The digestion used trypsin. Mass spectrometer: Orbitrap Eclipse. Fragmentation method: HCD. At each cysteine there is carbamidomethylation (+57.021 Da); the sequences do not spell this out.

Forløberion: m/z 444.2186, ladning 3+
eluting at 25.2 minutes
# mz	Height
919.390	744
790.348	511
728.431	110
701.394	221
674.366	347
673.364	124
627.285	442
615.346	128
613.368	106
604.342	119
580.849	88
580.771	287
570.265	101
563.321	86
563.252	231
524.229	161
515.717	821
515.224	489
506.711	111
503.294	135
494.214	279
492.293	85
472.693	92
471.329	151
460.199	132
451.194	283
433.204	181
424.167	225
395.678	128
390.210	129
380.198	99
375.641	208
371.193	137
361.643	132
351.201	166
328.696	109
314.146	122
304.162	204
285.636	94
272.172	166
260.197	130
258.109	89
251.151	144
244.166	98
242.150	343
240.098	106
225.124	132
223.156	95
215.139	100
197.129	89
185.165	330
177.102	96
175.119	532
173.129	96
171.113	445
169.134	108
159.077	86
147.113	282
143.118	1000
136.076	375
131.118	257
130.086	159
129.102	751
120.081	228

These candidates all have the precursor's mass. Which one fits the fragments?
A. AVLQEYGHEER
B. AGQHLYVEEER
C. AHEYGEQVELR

Answer: A

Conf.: confident
Identified fragments:
175.119 y(1)
304.162 y(2)
433.204 y(3)
570.265 y(4)
285.636 y(4)^2
627.285 y(5)
314.146 y(5)^2
790.348 y(6)
395.678 y(6)^2
919.390 y(7)
460.199 y(7)^2
524.229 y(8)^2
580.771 y(9)^2
171.113 b(2)
451.194 y(7)-H2O^2
515.224 y(8)-H2O^2
515.717 y(8)-NH3^2
143.118 a(2)
240.098 internal-QE-H2O
242.150 internal-LQ
258.109 internal-QE
371.193 internal-LQE
136.076 Imm-Y